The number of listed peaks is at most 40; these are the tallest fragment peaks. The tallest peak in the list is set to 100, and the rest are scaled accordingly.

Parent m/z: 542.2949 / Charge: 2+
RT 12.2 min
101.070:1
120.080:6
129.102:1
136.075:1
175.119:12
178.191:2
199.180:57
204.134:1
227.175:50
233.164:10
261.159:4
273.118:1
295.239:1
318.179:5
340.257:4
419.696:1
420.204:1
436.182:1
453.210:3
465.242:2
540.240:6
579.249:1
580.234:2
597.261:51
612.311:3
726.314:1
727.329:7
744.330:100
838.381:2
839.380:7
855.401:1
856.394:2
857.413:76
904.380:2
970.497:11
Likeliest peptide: LLIFGSYDR [confident, 99%]
Theoretical neutral mass: 1082.5760 Da
Precursor mass error: -0.7 ppm
Backbone bonds with an ion: 7 of 8
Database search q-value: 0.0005
Neutral mass: 1082.575 Da
Matched peaks: 175.119 y1, 453.210 y3, 540.240 y4, 597.261 y5, 744.330 y6, 857.413 y7, 970.497 y8, 227.175 b2, 340.257 b3, 273.118 y2-NH3, 436.182 y3-NH3, 579.249 y5-H2O, 580.234 y5-NH3, 726.314 y6-H2O, 420.204 y7-H2O++, 199.180 a2, 233.164 internal-IF-CO, 261.159 internal-IF, 318.179 internal-IFG, 120.080 Imm-F, 136.075 Imm-Y

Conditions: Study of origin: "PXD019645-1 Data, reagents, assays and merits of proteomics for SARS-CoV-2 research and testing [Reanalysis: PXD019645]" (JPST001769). Proteins were cut into peptides with trypsin. The mass spectrometer used for acquisition was Orbitrap Fusion Lumos.